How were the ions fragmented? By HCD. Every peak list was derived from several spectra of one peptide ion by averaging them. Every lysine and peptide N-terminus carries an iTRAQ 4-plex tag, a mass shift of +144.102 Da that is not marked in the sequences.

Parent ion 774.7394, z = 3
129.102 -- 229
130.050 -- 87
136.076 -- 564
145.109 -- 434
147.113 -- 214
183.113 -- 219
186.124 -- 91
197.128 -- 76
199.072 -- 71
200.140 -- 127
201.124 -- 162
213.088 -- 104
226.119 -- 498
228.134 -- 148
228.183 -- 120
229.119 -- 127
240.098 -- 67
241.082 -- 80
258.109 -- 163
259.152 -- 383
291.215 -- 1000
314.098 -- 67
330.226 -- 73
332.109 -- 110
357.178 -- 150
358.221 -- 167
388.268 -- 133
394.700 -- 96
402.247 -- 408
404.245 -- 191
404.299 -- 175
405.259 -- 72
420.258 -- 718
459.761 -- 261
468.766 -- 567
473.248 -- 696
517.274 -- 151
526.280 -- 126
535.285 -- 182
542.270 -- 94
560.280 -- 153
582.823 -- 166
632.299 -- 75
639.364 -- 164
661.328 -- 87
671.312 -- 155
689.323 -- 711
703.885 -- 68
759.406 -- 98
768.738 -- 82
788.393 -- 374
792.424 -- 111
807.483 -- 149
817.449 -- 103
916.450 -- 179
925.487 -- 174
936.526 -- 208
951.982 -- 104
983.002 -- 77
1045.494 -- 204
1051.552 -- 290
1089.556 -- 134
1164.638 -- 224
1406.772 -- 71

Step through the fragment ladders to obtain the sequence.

The precursor sits at m/z 774.7394 with charge 3+, so the neutral mass is 2321.196 Da.

y series, reading in from the C-terminus, initial value water plus a proton (19.018):
y1 291.215: +272.197 = K(+144.10)
y2 420.258: +129.043 = E
y3 535.285: +115.027 = D
y4 807.483: +272.198 = K(+144.10)
y5 936.526: +129.043 = E
y6 1051.552: +115.026 = D
y7 1164.638: +113.086 = L/I
y9 1406.772: +242.134 = a mass that would fit E + L/I
Delta mass, final y ion to intact peptide (MH+): 915.43 = a gap, not read here

b ladder as read from the N-terminus, with a proton (1.007) as the base:
b1 259.152: +258.145 = N with the terminal +144.10
b2 358.221: +99.069 = V
b3 473.248: +115.027 = D
b4 560.280: +87.032 = S
b5 689.323: +129.043 = E
b6 788.393: +99.070 = V
b7 916.450: +128.057 = Q
b8 1045.494: +129.044 = E

Across the two ladders, b 1045.494 to the complement of y 1164.638: 113.08 = L/I

Sequence matched: NVDSEVQEIIDEKDEK (theoretical mass 2321.196 Da). The steps do not tell L from I, so the letters chosen there are not shown by the ladders.

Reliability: secure, 99%
Marked peaks: cleaved tag (145.109) | internal-VQ-CO (200.140) | internal-EV-CO (201.124) | internal-VQ (228.134) | internal-EV (229.119) | internal-QE-H2O (240.098) | internal-QE (258.109) | b1 (259.152) | y1 (291.215) | internal-DSE-H2O (314.098) | a2 (330.226) | internal-DSE (332.109) | internal-EVQ (357.178) | b2 (358.221) | y2-H2O (402.247) | y4++ (404.245) | y2 (420.258) | y5-H2O++ (459.761) | y5++ (468.766) | b3 (473.248) | y3-H2O (517.274) | y6++ (526.280) | y3 (535.285) | b4-H2O (542.270) | b4 (560.280) | y7++ (582.823) | internal-DEKD (632.299) | y8++ (639.364) | a5 (661.328) | b5-H2O (671.312) | b5 (689.323) | y9++ (703.885) | y10-NH3++ (759.406) | precursor-H2O+++ (768.738) | b6 (788.393) | y4 (807.483) | y11++ (817.449) | b7 (916.450) | y13++ (925.487) | y5 (936.526) | b14++ (951.982) | y14++ (983.002) | b8 (1045.494) | y6 (1051.552) | y7 (1164.638) | y9 (1406.772)